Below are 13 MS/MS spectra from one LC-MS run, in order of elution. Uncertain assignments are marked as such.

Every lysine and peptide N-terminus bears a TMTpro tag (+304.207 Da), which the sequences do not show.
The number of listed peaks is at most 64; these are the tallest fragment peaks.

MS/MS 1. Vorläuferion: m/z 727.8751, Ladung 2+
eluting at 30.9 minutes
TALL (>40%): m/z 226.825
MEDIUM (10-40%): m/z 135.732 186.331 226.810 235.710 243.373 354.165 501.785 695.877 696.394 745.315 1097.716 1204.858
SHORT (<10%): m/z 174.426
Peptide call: no reliable match
Measured neutral mass: 1453.736 Da

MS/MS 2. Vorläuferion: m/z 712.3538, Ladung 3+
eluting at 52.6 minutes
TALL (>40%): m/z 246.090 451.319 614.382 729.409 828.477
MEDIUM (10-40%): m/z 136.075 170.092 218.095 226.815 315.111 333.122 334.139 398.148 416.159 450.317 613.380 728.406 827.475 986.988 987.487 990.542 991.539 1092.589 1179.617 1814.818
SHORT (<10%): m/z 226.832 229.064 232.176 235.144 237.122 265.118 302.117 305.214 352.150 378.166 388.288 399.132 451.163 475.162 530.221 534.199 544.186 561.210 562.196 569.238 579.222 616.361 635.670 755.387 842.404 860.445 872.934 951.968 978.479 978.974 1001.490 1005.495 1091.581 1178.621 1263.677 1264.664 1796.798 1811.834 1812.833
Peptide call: no confident match
Measured neutral mass: 2134.040 Da

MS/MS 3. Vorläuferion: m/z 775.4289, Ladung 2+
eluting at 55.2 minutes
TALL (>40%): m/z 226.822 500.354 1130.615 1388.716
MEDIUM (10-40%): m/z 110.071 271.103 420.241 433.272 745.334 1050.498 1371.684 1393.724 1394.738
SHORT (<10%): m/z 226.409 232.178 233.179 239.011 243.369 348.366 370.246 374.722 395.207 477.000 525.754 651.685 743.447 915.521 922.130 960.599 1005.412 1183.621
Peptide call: DGSATAQDILVR - moderate
Measured neutral mass: 1548.843 Da
Peak annotations: y4 (500.354); y6 (743.447); y8 (915.521); y11 (1130.615); b1 (420.241); b8 (1050.498); y3-NH3 (370.246)

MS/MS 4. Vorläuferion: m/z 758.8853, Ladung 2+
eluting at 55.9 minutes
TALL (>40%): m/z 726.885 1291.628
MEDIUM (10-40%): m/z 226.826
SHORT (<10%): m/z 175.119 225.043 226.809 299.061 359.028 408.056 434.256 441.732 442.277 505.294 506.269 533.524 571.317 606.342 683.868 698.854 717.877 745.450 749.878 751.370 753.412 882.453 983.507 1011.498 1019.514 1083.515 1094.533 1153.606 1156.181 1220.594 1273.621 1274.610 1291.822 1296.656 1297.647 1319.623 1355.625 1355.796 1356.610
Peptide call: unidentified
Measured neutral mass: 1515.756 Da

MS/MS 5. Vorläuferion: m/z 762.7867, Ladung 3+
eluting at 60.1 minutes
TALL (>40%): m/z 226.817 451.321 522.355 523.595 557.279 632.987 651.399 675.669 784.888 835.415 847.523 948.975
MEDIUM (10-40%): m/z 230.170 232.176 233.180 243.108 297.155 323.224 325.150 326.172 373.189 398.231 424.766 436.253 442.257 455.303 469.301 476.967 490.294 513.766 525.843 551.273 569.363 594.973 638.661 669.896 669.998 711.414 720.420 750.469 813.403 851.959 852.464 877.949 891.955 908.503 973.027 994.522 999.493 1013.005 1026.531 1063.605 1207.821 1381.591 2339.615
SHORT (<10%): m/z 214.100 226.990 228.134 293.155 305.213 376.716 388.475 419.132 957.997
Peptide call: unassigned
Measured neutral mass: 2285.338 Da

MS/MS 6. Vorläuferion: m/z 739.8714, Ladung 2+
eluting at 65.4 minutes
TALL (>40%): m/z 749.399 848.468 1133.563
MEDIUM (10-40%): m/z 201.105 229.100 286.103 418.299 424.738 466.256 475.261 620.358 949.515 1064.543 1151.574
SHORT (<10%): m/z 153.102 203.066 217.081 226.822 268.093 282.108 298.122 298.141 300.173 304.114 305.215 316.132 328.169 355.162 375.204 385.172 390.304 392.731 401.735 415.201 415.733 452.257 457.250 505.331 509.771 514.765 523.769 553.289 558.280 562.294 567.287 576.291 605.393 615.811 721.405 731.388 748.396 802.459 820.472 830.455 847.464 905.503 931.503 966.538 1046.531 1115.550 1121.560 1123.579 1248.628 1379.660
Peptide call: no peptide assigned
Measured neutral mass: 1477.728 Da

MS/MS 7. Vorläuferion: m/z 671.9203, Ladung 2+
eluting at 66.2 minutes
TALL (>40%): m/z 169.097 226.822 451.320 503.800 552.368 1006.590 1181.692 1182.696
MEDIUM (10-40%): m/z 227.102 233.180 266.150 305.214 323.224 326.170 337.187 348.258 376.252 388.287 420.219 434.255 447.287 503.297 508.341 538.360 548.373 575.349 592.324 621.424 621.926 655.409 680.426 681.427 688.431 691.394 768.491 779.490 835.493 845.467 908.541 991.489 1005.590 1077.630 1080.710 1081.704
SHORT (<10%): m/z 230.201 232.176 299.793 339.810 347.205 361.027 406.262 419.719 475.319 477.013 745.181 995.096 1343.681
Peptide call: AAQLFGK - moderate
Measured neutral mass: 1341.826 Da
Peak annotations: y1 (451.320); y2 (508.341); y3 (655.409); y4 (768.491); b1 (376.252); b2 (447.287); b3 (575.349); b4 (688.431); b5 (835.493); a1 (348.258); cleaved tag (305.214)

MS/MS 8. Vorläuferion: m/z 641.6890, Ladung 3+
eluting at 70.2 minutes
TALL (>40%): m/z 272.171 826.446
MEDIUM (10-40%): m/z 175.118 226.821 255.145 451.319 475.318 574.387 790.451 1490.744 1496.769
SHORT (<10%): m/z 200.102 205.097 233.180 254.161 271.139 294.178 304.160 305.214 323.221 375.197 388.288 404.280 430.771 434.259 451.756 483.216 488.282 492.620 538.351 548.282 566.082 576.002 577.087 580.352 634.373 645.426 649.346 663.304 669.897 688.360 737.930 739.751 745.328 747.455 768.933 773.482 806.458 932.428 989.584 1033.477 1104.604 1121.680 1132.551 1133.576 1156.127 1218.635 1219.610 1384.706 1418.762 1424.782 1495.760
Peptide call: ETVIIEDIYRDPR - high
Mods: only the fixed ones
Error: +0.9 ppm
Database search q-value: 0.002
Source protein: histidine kinase (Bd2843, Q6MJD6)
Measured neutral mass: 1922.045 Da
Peak annotations: y1 (175.118); y2 (272.171); b1 (434.259); b3 (634.373); b4 (747.455); b6 (989.584); b7 (1104.604); b10(2+) (768.933); b11(2+) (826.446); y2-H2O (254.161); y2-NH3 (255.145); int DIYR (548.282); cleaved tag (305.214)

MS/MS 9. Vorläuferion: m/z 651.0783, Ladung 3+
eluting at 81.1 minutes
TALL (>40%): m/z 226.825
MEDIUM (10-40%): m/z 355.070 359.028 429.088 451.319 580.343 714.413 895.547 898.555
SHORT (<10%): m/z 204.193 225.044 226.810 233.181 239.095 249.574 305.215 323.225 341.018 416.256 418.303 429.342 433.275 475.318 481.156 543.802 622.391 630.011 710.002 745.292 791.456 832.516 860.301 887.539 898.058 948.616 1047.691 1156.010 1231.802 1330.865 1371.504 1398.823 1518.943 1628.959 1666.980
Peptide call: QSTVALVVEKLR - high
Mods: only the fixed ones
Error: +0.4 ppm
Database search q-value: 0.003
Source protein: ATP synthase subunit alpha (atpA, Q6MGM5)
Measured neutral mass: 1950.213 Da
Peak annotations: y5 (948.616); y6 (1047.691); y8 (1231.802); y9 (1330.865); y11 (1518.943); b1 (433.275); b5 (791.456); b10(2+) (832.516); cleaved tag (305.215)

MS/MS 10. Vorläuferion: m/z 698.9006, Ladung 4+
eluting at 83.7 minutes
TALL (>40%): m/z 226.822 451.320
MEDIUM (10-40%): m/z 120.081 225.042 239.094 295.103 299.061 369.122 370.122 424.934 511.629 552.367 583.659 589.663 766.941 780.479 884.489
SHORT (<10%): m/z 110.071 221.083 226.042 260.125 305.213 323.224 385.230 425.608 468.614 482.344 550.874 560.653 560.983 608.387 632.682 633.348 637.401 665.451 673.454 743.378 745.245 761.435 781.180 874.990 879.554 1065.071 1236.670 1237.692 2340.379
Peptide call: ILKHDGMEFSFVDLTK - very high
Mods: only the fixed ones
Error: -1.1 ppm
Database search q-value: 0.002
Source protein: Cystathionine gamma-lyase (metB, Q6MGX4)
Measured neutral mass: 2791.573 Da
Peak annotations: y1 (451.320); y2 (552.367); y3 (665.451); y4 (780.479); y5 (879.554); b3(2+) (482.344); b4(2+) (550.874); b5(2+) (608.387); b6(3+) (424.934); b7(3+) (468.614); b8(2+) (766.941); b8(3+) (511.629); b9(3+) (560.653); b10(3+) (589.663); b10-H2O(2+) (874.990); Imm-H (110.071); Imm-F (120.081); cleaved tag (305.213); b9(3+) M+1 (560.983)

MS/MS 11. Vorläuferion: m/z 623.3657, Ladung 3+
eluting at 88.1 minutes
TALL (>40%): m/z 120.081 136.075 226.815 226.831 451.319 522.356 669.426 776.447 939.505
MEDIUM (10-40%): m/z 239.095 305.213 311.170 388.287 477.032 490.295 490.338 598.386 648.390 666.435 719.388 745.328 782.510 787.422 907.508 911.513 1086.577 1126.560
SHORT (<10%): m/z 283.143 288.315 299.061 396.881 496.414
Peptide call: TLEAGYFLFAK - very high
Mods: only the fixed ones
Error: +0.6 ppm
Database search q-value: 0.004
Source protein: Thiol-disulfide oxidoreductase (Bd0906, Q6MPE9)
Measured neutral mass: 1867.075 Da
Peak annotations: y1 (451.319); y2 (522.356); y3 (669.426); y4 (782.510); b3 (648.390); b5 (776.447); b6 (939.505); b7 (1086.577); a6 (911.513); Imm-F (120.081); Imm-Y (136.075); cleaved tag (305.213)

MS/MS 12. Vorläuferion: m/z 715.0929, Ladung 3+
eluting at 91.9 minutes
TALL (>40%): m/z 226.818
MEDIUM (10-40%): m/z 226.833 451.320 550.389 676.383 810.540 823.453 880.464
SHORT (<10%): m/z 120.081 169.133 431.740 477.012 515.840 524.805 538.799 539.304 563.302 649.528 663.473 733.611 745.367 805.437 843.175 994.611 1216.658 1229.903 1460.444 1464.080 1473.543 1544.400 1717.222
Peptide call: EEIFGPVASVFIVK - very high
Mods: only the fixed ones
Error: -0.8 ppm
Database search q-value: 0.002
Source protein: Succinate-semialdehyde dehydrogenase (NADP+) (gabD, Q6MLS9)
Measured neutral mass: 2142.257 Da
Peak annotations: y1 (451.320); y2 (550.389); y3 (663.473); y4 (810.540); b2 (563.302); b3 (676.383); b4 (823.453); b4-H2O (805.437); b9-H2O (1216.658); Imm-F (120.081)

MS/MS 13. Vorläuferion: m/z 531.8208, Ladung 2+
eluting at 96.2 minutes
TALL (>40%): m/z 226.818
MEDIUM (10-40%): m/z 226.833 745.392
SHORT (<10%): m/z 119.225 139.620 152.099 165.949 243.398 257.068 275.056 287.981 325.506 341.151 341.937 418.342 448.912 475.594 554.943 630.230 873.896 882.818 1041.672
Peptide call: unidentified
Measured neutral mass: 1061.627 Da

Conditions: The sample was obtained from Bdellovibrio bacteriovorus HD100. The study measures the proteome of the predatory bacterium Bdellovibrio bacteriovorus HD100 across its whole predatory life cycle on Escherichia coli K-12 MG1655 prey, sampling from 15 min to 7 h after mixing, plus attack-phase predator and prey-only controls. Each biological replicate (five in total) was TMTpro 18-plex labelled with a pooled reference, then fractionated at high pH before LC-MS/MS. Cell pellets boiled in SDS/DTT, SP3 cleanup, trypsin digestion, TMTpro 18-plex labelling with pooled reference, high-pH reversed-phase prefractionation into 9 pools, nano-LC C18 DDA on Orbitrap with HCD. Experimental condition: strain: HD100 and K-12 MG1655; material: cell pellet; genotype: wild type; medium: Ca/HEPES buffer. The digestion used trypsin. Instrument for these spectra: Orbitrap Fusion Lumos.